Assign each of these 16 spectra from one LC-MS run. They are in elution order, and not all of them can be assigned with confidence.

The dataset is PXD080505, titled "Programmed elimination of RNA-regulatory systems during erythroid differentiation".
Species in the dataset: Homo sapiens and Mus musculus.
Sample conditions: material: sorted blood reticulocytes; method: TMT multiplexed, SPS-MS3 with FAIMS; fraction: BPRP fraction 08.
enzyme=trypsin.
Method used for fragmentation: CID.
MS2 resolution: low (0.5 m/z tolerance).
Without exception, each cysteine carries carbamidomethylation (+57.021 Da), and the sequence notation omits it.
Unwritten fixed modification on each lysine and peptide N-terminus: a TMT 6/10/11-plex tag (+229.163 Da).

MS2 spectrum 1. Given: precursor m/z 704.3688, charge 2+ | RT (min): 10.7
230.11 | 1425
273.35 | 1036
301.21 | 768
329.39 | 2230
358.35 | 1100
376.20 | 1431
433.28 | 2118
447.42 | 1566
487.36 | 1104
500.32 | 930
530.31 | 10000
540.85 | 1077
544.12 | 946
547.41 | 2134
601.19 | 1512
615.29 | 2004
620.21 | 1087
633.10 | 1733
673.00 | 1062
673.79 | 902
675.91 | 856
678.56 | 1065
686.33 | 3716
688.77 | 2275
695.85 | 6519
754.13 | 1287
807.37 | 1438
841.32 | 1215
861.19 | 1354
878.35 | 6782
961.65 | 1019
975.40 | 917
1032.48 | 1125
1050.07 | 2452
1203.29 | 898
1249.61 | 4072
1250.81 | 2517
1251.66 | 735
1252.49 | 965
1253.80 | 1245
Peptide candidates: {"GAGDAMENGK": "99%"}
Mods: only the fixed ones; Protein's organism: Mus musculus
Fragment ions:
376.20,y1 +K
433.28,y2 +G
547.41,y3 +N
807.37,y5 +ME
878.35,y6 +A
530.31,b4
601.19,b5 +A
301.21,b5 2+
975.40,b8 +MEN
1032.48,b9 +G
358.35,b2 or y1-H2O

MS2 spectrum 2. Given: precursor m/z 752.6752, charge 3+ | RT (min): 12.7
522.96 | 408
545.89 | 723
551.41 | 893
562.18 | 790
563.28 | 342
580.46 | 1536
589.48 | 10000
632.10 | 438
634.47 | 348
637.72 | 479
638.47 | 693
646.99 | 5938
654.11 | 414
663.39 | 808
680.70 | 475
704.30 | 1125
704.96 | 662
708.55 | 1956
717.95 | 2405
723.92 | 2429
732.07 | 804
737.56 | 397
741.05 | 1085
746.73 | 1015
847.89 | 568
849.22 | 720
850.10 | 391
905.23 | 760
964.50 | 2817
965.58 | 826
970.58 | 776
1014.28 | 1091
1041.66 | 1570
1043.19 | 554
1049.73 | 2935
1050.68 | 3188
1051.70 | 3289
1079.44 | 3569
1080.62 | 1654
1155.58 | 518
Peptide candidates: no confident match

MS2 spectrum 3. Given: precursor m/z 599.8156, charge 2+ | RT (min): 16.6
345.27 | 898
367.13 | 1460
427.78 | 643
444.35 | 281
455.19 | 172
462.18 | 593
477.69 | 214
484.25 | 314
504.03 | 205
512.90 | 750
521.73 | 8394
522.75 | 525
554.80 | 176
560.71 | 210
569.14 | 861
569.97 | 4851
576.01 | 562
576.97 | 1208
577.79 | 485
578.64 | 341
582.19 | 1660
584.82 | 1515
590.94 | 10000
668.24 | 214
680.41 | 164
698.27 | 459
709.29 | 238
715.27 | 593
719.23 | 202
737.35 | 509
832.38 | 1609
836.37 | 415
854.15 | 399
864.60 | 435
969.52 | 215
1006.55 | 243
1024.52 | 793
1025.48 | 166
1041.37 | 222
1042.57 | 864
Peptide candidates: {"DLQESISR with a sodium ion in place of a proton (+21.982 Da); the site is not settled": "90%"}
Fragment ions:
832.38,y7
367.13,b1 +D[Cation:Na]
737.35,b4 +LQE
1024.52,b7 +SIS
1006.55,b7-H2O
709.29,a4
590.94,parent-H2O 2+
1025.48,b7 iso1

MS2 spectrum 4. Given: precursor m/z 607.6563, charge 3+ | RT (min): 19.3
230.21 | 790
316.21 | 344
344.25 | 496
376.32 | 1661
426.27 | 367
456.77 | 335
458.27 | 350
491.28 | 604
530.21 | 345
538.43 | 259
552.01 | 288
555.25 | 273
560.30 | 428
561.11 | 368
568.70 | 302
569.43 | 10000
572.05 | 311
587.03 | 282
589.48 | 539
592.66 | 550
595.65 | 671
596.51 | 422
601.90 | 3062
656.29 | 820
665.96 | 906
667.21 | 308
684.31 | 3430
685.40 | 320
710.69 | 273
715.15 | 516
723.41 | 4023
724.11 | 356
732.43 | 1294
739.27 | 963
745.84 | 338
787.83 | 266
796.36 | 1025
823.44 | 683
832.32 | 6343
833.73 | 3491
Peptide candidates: {"NGGPEPQATNIDK and a sodium ion in place of a proton (+21.982 Da), position not fixed by the fragments": "90%"}
Protein's organism: Mus musculus
Fragment ions:
376.32,y1 +K
456.77,y6 2+
569.43,y8 2+ +PQ
739.27,y12 2+
344.25,b1 +N
458.27,b3 +GG
555.25,b4 +P
684.31,b5 +E
723.41,b12 2+
823.44,y5-H2O
316.21,a1
656.29,a5
601.90,parent-H2O 3+
685.40,b5 iso1

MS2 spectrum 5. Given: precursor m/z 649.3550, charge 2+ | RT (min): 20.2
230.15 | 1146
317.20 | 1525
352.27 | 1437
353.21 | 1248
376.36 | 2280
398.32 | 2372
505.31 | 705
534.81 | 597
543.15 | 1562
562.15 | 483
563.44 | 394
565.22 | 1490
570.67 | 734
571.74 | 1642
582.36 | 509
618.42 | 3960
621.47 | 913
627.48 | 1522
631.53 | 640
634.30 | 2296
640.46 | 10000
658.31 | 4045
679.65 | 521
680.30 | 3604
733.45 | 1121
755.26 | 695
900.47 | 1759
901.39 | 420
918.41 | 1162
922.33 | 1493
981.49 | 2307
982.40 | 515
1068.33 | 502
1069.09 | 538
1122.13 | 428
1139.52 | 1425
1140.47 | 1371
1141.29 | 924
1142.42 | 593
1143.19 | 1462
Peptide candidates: {"SPEDLEK with a sodium ion in place of a proton (+21.982 Da) (unlocalised)": "90%"}
Fragment ions:
376.36,y1 +K
505.31,y2 +E
618.42,y3 +L
733.45,y4 +D
981.49,y6 +PE[Cation:Na]
317.20,b1 +S
565.22,b3 +PE[Cation:Na]
680.30,b4 +D
922.33,b6 +LE
640.46,parent-H2O 2+
982.40,y6 iso1

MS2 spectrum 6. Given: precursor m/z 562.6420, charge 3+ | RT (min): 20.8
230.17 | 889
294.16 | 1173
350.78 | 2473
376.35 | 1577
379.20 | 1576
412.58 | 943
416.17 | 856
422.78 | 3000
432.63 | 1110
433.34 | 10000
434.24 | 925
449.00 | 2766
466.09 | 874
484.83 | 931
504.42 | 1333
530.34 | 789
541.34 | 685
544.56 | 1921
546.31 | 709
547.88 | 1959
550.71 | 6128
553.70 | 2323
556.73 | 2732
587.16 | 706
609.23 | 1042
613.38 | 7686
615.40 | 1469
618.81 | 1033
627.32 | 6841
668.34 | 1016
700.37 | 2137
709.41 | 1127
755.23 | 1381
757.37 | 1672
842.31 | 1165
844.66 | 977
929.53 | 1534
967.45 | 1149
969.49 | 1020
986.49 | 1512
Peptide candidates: {"YSTSSSSGLT[Dehydrated]AGK": "90%"}
Mods: dehydration on T10; Protein's organism: Mus musculus
Fragment ions:
376.35,y1 +K
433.34,y2 +G
504.42,y3 +A
587.16,y4 +T[Dehydrated]
700.37,y5 +L
350.78,y5 2+
757.37,y6 +G
379.20,y6 2+
844.66,y7 +S
422.78,y7 2+
553.70,y10 2+ +SSS
668.34,b4
755.23,b5 +S
842.31,b6 +S
929.53,b7 +S
986.49,b8 +G
550.71,b9 2+ +L
627.32,b11 2+ +T[Dehydrated]A
544.56,y10-H2O 2+
484.83,b8-H2O 2+
541.34,b9-H2O 2+
556.73,parent-H2O 3+
434.24,y2 iso1

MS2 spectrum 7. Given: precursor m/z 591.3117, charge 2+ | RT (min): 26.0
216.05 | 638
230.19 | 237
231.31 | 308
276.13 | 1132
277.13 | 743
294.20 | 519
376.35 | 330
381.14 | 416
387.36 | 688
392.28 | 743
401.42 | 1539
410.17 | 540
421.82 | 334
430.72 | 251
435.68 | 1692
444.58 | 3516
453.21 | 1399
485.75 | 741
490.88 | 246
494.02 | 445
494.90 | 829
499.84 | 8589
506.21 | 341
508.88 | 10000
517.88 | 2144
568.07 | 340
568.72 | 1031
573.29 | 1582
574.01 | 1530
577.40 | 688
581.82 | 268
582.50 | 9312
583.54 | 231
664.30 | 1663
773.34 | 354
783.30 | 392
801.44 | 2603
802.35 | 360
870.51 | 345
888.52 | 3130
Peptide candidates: {"LYASHSQF": "99%"}
Mods: only the fixed ones
Fragment ions:
294.20,y2 +QF
381.14,y3 +S
506.21,b2 +LY
577.40,b3 +A
664.30,b4 +S
801.44,b5 +H
401.42,b5 2+
888.52,b6 +S
508.88,b7 2+ +Q
276.13,y2-H2O
870.51,b6-H2O
582.50,parent-H2O 2+
802.35,b5 iso1

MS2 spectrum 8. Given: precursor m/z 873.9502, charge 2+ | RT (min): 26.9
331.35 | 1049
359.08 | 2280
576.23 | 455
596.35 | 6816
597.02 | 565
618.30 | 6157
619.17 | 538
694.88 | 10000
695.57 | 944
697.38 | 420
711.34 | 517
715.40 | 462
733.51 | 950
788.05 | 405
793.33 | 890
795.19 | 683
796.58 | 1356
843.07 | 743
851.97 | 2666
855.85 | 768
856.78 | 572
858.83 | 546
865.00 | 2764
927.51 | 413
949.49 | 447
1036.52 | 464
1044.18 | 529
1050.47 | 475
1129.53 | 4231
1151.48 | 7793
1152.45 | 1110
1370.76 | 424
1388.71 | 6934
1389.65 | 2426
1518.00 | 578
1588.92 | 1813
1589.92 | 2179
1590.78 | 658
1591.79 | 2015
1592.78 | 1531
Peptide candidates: {"EPQLTSEDYGK with a sodium ion in place of a proton (+21.982 Da); the site is not settled": "90%"}
Protein's organism: Mus musculus
Fragment ions:
596.35,y3 +YGK
711.34,y4 +D
949.49,y6 +SE[Cation:Na]
1050.47,y7 +T
1388.71,y10 +PQL
694.88,y10 2+
359.08,b1 +E
697.38,b4 +PQL
1036.52,b7 +TSE[Cation:Na]
1151.48,b8 +D
1370.76,y10-H2O
331.35,a1
865.00,parent-H2O 2+
1152.45,b8 iso1
1389.65,y10 iso1

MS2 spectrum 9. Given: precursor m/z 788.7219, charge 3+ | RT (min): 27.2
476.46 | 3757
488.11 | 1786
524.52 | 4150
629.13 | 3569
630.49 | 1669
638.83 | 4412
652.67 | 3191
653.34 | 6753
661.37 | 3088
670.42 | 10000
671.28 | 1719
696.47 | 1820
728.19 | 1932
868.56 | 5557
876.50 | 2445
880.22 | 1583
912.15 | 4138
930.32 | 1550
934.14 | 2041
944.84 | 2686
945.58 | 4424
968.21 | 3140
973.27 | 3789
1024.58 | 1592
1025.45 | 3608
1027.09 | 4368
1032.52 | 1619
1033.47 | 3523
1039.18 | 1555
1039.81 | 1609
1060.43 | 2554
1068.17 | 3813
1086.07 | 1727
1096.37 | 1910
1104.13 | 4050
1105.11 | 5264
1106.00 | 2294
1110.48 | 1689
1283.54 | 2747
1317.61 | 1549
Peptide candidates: {"AQLSPPSDQESPPSSETSIR with a sodium ion in place of a proton (+21.982 Da); the site is not settled": "90%"}
Protein's organism: Mus musculus
Fragment ions:
476.46,y4
876.50,y8
973.27,y9 +P
1060.43,y10 +S
1317.61,y12 +QE
728.19,y13 2+ +D[Cation:Na]
868.56,y16 2+ +PPS
912.15,y17 2+ +S
968.21,y18 2+ +L
1032.52,y19 2+ +Q
629.13,b4
652.67,b10 2+
696.47,b11 2+ +S
880.22,b15 2+
944.84,b16 2+ +E
1039.18,b18 2+ +TS

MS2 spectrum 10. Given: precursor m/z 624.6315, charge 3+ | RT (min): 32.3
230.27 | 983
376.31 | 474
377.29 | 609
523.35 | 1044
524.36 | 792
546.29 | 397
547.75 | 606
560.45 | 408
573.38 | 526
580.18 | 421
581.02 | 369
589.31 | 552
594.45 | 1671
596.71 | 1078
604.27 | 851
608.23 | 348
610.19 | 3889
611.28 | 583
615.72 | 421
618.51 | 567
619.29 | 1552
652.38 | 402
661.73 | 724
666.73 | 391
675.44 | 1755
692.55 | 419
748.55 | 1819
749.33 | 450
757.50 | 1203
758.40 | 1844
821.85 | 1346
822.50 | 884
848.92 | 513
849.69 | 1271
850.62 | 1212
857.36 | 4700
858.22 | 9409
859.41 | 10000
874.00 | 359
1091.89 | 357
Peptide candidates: unassigned

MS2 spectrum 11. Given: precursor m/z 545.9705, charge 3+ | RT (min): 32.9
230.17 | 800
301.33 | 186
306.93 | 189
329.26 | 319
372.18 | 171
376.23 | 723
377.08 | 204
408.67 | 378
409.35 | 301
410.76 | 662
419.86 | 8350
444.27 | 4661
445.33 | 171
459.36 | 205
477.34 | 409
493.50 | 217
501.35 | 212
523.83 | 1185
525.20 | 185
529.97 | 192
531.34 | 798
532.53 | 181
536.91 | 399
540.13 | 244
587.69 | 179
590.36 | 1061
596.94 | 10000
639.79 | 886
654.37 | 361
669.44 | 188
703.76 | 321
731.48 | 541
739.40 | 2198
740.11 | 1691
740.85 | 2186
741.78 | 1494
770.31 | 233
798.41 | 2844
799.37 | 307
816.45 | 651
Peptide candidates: {"VDGPAEPELTK with a sodium ion in place of a proton (+21.982 Da) (unlocalised)": "90%"}
Protein's organism: Mus musculus
Fragment ions:
376.23,y1 +K
477.34,y2 +T
590.36,y3 +L
816.45,y5 +PE
408.67,y5 2+
596.94,y9 2+
654.37,y10 2+ +D
329.26,b1 +V
444.27,b2 +D
501.35,b3 +G
669.44,b5 +PA
410.76,b6 2+ +E[Cation:Na]
523.83,b8 2+ +PE
377.08,y1 iso1
445.33,b2 iso1

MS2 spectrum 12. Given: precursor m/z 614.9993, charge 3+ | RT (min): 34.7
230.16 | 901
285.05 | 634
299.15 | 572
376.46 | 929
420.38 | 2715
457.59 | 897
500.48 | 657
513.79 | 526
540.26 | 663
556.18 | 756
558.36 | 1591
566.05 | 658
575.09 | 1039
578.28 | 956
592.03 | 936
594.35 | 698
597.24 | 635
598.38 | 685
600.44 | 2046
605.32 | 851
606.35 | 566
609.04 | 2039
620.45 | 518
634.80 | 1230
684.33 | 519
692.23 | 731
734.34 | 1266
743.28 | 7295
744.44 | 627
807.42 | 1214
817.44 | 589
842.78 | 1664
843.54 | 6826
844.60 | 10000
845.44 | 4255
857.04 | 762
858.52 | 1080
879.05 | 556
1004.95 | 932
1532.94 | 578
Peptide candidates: {"ETSSLQELEAQK and a sodium ion in place of a proton (+21.982 Da), position not fixed by the fragments": "90%"}
Fragment ions:
376.46,y1 +K
420.38,y5 2+
605.32,y8 2+ +LQE
743.28,y11 2+ +TSS
1004.95,b7
540.26,y7-H2O 2+
634.80,b4 or b9 2+
734.34,y11-H2O 2+ or b11 2+

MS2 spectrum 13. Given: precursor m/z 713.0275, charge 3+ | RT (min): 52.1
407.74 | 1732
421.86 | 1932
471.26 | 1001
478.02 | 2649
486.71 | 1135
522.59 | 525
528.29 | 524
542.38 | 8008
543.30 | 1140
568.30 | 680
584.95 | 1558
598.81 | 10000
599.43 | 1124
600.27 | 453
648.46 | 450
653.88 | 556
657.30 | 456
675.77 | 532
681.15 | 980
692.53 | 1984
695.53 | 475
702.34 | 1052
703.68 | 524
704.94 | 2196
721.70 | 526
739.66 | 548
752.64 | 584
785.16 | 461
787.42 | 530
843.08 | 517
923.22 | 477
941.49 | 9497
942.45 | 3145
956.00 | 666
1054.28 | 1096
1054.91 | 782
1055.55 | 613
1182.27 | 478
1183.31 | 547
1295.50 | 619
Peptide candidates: {"SMAGEHIQLPGGSFGYTR": "90%"}
Mods: only the fixed ones
Fragment ions:
787.42,y7
941.49,y9 +PG
471.26,y9 2+
1054.28,y10 +L
1182.27,y11 +Q
1295.50,y12 +I
648.46,y12 2+
421.86,b6 2+
542.38,b8 2+ +IQ
598.81,b9 2+ +L
675.77,b11 2+ +PG
478.02,y4-H2O or b7 2+
942.45,y9 iso1

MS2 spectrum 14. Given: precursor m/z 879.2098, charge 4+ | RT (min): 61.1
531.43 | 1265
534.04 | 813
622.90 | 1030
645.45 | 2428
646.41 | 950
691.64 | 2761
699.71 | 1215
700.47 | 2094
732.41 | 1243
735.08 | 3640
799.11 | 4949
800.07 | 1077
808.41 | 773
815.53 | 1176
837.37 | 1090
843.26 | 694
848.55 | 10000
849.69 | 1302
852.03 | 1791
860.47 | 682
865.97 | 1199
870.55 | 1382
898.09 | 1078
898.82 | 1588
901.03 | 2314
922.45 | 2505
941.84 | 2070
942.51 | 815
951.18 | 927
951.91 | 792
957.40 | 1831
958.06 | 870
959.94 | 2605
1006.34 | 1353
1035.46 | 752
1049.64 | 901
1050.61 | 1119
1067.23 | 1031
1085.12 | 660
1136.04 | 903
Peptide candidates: no confident match

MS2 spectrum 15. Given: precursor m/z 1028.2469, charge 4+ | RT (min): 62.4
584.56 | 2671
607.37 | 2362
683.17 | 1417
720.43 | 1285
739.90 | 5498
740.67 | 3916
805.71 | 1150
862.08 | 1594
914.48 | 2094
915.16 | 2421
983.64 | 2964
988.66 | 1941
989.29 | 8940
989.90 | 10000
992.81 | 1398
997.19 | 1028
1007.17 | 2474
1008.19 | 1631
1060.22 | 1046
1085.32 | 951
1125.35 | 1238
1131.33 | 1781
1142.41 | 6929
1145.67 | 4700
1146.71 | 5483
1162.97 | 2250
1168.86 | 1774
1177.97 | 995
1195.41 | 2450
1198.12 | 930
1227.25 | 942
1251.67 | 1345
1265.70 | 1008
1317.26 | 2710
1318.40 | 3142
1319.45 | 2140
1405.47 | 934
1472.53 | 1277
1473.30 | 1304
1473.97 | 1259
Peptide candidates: {"STSENKEEDMLSGTEADAGCGLSDPNLTLSSGK plus a sodium ion in place of a proton (+21.982 Da), site not determined": "40%", "something else": "60%"}
Fragment ions:
607.37,y4
720.43,y5 +L
1145.67,y9
914.48,y16 2+
739.90,b9 2+
805.71,b10 2+ +M
862.08,b11 2+ +L
1142.41,b17 2+
1177.97,b18 2+ +A
1265.70,y10-NH3 or y32 3+

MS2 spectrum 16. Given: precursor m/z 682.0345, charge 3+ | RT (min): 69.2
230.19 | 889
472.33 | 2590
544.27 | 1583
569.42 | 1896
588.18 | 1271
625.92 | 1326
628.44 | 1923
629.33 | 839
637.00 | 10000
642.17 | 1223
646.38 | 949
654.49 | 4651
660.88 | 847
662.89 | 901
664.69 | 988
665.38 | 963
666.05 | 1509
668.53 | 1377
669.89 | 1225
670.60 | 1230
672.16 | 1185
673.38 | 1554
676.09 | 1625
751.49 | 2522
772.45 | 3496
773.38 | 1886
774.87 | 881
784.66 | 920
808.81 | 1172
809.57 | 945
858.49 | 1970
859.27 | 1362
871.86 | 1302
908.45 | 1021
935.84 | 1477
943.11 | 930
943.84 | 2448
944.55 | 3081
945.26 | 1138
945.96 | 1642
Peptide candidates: {"VVSIYGSSIDVELQQR with a sodium ion in place of a proton (+21.982 Da) (unlocalised)": "40%", "something else": "60%"}
Fragment ions:
544.27,y4
673.38,y5 +E
772.45,y6 +V
808.81,y14 2+
858.49,y15 2+ +V
628.44,b4
637.00,b10 2+
935.84,b15 2+
676.09,parent-H2O 3+
629.33,b4 iso1
773.38,y6 iso1